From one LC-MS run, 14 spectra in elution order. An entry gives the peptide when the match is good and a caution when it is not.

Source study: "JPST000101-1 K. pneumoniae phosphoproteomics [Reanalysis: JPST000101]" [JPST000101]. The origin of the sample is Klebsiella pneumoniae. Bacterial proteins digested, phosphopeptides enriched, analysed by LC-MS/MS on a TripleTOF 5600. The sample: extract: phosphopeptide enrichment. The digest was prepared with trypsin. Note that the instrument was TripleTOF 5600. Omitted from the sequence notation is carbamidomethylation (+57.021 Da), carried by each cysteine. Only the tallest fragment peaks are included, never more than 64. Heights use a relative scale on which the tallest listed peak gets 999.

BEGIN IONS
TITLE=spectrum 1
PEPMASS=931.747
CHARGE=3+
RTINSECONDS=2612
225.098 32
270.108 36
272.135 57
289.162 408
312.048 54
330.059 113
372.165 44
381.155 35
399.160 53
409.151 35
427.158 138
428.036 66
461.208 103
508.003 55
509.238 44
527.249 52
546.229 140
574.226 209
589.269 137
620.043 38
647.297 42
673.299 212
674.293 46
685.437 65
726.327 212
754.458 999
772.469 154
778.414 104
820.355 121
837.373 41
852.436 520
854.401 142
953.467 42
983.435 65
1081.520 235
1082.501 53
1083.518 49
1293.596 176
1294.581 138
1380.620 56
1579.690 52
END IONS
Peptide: SDSHFVFYNNTTSPDGAVQHQGDNR - very strong
Theoretical neutral mass: 2792.2175 Da
Share of listed intensity explained: 52%
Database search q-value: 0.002
Peak identities: 289.162: y2; 1081.520: y10; 726.327: y6; 673.299: b6; 574.226: b5; 1293.596: y12; 854.401: y7; 546.229: a5; 427.158: b4; 589.269: y5; 820.355: b7; 461.208: y4; 983.435: b8; 272.135: y2-NH3; 1380.620: y13; 399.160: a4; 1579.690: b14-H2O; 372.165: int. SHF; 647.297: y12^2+; 953.467: y8; 837.373: y7-NH3; 270.108: int. PDG; 409.151: b4-H2O; 225.098: int. SH

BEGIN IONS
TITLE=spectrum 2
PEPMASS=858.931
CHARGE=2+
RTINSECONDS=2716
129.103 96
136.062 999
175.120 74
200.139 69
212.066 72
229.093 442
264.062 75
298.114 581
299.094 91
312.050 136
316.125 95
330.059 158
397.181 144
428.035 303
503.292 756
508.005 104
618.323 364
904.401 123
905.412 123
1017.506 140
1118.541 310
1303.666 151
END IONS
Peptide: NNSVALTINGDN(+0.98)GAISR - very strong
Theoretical neutral mass: 1715.8438 Da
Share of listed intensity explained: 61%
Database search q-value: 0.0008
Peak identities: 503.292: y5; 298.114: b3-H2O; 229.093: b2; 618.323: y6; 1118.541: y11; 397.181: b4-H2O; 1017.506: y10; 905.412: y9 iso1; 904.401: y9; 316.125: b3; 299.094: b3-NH3; 175.120: y1; 212.066: b2-NH3

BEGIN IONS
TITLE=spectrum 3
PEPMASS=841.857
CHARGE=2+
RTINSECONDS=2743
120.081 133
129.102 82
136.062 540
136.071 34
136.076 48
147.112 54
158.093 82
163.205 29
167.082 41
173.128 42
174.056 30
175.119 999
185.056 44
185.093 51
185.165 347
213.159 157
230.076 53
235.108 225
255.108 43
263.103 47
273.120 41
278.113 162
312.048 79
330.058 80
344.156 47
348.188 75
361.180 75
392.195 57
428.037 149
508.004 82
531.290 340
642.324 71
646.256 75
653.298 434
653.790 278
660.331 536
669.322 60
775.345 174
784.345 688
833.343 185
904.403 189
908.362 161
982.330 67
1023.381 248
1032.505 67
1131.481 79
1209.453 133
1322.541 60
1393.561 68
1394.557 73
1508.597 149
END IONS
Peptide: N(+0.98)FDNMREDEGLADR - very strong
Theoretical neutral mass: 1681.7002 Da
Share of listed intensity explained: 62%
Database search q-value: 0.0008
Peak identities: 175.119: y1; 784.345: y13^2+; 660.331: y6; 653.298: y11^2+; 531.290: y5; 1023.381: b8; 235.108: a2; 904.403: y8; 833.343: parent-NH3^2+; 908.362: b7; 1508.597: b13; 120.081: imm(F); 1209.453: b10; 158.093: y1-NH3; 361.180: y3; 1394.557: b12 iso1; 642.324: y6-H2O; 1393.561: b12; 1322.541: b11; 230.076: int. DN; 344.156: y3-NH3; 263.103: b2; 273.120: y2-NH3

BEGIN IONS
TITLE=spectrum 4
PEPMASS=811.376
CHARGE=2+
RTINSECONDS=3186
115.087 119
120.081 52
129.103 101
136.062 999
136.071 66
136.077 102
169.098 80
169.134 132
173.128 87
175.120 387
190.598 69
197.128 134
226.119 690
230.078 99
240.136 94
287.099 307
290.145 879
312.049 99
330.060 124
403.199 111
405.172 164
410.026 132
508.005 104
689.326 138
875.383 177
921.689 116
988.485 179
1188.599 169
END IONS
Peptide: DNGFTVLDAGQVN(+0.98)DR - very strong
Theoretical neutral mass: 1620.7380 Da
Share of listed intensity explained: 43%
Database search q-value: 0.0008
Peak identities: 290.145: y2; 175.120: y1; 287.099: b3; 988.485: y9; 875.383: y8; 1188.599: y11; 405.172: y3; 689.326: y6; 230.078: b2; 120.081: imm(F)

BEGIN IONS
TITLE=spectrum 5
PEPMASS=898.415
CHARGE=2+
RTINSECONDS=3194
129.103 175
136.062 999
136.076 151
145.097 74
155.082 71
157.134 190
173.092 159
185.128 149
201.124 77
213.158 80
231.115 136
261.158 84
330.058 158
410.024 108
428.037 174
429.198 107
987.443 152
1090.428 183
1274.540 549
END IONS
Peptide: AIDEAKDEDTADIFTAA - strong
Theoretical neutral mass: 1794.8160 Da
Share of listed intensity explained: 30%
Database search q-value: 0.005
Peak identities: 1274.540: b12; 157.134: a2; 987.443: b9; 185.128: b2; 429.198: b4

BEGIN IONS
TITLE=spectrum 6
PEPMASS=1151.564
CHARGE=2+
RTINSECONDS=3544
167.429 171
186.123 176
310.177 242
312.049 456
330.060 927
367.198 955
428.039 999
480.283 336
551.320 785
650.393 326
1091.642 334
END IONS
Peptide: NN(+0.98)GTNNFYTANLGNGVVAIGYK - very weak or NNGTNNFYTANLGN(+0.98)GVVAIGYK - very weak or NNGTNNFYTANLGNGVVAIGYK with an M+1 precursor - very weak
A deamidated peptide is hard to tell from a heavier isotope of the unmodified one.
Peak identities, taking the likeliest candidate: 367.198: y3; 551.320: y5; 480.283: y4; 650.393: y6; 310.177: y2

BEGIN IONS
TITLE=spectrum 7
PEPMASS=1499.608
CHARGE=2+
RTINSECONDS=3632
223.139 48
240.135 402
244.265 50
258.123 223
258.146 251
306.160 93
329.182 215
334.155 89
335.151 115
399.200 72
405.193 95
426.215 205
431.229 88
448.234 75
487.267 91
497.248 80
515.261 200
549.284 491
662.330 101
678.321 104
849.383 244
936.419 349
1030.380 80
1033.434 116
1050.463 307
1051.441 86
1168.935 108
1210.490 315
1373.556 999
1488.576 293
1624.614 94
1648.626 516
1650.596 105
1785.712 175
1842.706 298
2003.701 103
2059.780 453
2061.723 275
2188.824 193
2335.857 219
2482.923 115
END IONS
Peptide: ASVAWFFEGCGHCDYCNSGNETLCR with an M+1 precursor - very strong
Theoretical neutral mass: 2996.1735 Da
Share of listed intensity explained: 85%
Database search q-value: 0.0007
Peak identities: 1373.556: y11; 1648.626: y13; 549.284: y4; 2059.780: y17; 240.135: b3-H2O; 936.419: y8; 1210.490: y10; 1050.463: y9; 1842.706: y15; 1488.576: y12; 258.146: b3; 849.383: y7; 258.123: int. AW; 2335.857: y19; 329.182: b4; 515.261: b5; 2188.824: y18; 1033.434: y9-NH3; 335.151: y2; 2482.923: y20; 678.321: y5; 662.330: b6; 405.193: int. AWF; 1624.614: b14; 306.160: int. WF-CO; 487.267: a5; 334.155: int. WF; 497.248: b5-H2O; 1030.380: y17^2+; 448.234: y3

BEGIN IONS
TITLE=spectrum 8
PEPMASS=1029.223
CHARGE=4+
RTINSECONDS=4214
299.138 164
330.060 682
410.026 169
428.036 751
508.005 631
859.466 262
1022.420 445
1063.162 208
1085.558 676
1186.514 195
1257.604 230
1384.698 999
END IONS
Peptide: MYGEAQENVYYYITTLNENYHMPAMPEGAEEGIRK with an M+2 precursor - weak
Peak identities: 1384.698: y13; 1085.558: y10; 1022.420: b9; 859.466: y8

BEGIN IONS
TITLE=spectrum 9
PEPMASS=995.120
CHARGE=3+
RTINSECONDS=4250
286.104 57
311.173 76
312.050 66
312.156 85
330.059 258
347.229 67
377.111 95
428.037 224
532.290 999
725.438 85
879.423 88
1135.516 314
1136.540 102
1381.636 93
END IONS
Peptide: SCEM(+15.99)QSLATDYNALFVGEACSVPPYR with an M+2 precursor - weak
Peak identities: 532.290: y4; 1135.516: y10; 377.111: b3; 1381.636: y12

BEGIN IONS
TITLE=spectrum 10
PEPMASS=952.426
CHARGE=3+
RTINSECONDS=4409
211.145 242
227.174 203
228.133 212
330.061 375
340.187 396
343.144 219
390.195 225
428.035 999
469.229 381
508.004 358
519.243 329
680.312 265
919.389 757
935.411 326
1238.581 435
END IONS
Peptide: CTVACMPVPIEEASAFGVMAVDENEK with an M+1 precursor - weak
Peak identities: 919.389: b8; 1238.581: y11; 340.187: int. PIE; 469.229: int. PIEE; 519.243: y4; 935.411: y8; 211.145: int. PI; 390.195: y3; 343.144: b3-H2O

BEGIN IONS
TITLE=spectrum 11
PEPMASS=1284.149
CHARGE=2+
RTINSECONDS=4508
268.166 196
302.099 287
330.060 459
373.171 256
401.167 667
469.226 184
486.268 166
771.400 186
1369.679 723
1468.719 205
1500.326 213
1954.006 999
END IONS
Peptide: GEDVVIPGLFAVGEIACVSVHGANR with an M+1 precursor - weak
Peak identities: 1954.006: y19; 1369.679: y13; 401.167: b4; 302.099: b3; 373.171: a4; 1468.719: y14; 268.166: int. IPG; 486.268: int. PGLFA

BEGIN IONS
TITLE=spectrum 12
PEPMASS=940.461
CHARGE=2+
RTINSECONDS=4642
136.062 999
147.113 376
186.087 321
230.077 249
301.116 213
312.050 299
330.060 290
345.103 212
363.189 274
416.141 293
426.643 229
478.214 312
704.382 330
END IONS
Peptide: ANDDLLNSFWLLDSEK - strong
Theoretical neutral mass: 1878.9000 Da
Share of listed intensity explained: 59%
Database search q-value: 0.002
Peak identities: 147.113: y1; 704.382: y6; 186.087: b2; 478.214: y4; 416.141: b4; 363.189: y3; 230.077: int. ND; 301.116: b3; 345.103: int. NDD

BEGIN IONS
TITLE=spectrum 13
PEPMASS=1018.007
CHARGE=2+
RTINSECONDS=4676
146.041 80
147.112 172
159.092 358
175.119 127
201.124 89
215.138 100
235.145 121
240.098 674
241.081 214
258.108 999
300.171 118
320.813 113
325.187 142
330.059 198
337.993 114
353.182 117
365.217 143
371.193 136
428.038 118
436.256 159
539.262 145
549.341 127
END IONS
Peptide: EQIWEEGSDEVLALAFAK - strong
Theoretical neutral mass: 2033.9946 Da
Share of listed intensity explained: 76%
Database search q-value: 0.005
Peak identities: 258.108: b2; 240.098: b2-H2O; 159.092: imm(W); 241.081: b2-NH3; 147.112: y1; 436.256: y4; 539.262: b4-H2O; 365.217: y3; 371.193: b3; 549.341: y5; 300.171: int. IW; 353.182: b3-H2O; 201.124: y2-NH3

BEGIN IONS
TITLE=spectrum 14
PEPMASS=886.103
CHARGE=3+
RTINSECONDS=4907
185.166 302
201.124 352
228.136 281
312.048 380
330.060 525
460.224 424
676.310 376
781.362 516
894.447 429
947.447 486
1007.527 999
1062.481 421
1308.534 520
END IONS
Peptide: AHPDVFNLLLQVMDN(+0.98)GTLTDNNGR with an M+1 precursor - strong
Theoretical neutral mass: 2654.2759 Da
Share of listed intensity explained: 68%
Peak identities: 1007.527: b9; 1308.534: y12; 781.362: b7; 947.447: y9; 894.447: b8; 460.224: y4; 1062.481: y10; 228.136: int. NL